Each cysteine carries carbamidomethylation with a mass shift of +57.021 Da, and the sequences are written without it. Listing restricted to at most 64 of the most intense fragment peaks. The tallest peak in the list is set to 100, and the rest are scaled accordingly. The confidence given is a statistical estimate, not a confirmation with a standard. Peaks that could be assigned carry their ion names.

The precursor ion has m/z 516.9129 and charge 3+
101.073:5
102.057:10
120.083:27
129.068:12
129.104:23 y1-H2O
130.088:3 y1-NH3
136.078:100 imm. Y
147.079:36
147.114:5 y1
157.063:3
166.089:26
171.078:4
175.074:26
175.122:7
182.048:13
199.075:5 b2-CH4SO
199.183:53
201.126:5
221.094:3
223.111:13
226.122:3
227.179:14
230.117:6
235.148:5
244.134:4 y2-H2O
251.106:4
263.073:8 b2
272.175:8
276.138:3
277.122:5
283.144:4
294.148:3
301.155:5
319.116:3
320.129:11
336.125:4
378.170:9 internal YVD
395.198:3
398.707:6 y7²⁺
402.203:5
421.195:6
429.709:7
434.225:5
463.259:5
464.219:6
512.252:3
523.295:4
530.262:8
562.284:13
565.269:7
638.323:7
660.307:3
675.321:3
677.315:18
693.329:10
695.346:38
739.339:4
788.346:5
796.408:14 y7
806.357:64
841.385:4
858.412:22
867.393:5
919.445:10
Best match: DM(+15.99)YVDIPGHDKDK (probable, 90%)
PTMs: oxidation on M2 | Formula: C66H101N17O24S | Calculated monoisotopic mass: 1547.6926 Da | Backbone bonds with an ion: 3 of 12 | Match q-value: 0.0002 | Order not shown by the fragments: D1-M2, Y3-I6, P7-D12
Apparently also in the isolation window: SSYGDKTQF, 2+, precursor 516.74. Ions: y1 166.089, b2 175.074, y2 294.148, y3 395.198, y4 523.295, y5 638.323, y6 695.346, b7 739.339, y7 858.412, b8 867.393

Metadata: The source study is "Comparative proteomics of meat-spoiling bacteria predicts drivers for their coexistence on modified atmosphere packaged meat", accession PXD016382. Experimental condition: material: bacterial cells; medium: meat simulation medium; time: exponential growth phase. Proteolysis: trypsin. Instrument: Q Exactive HF-X, HCD.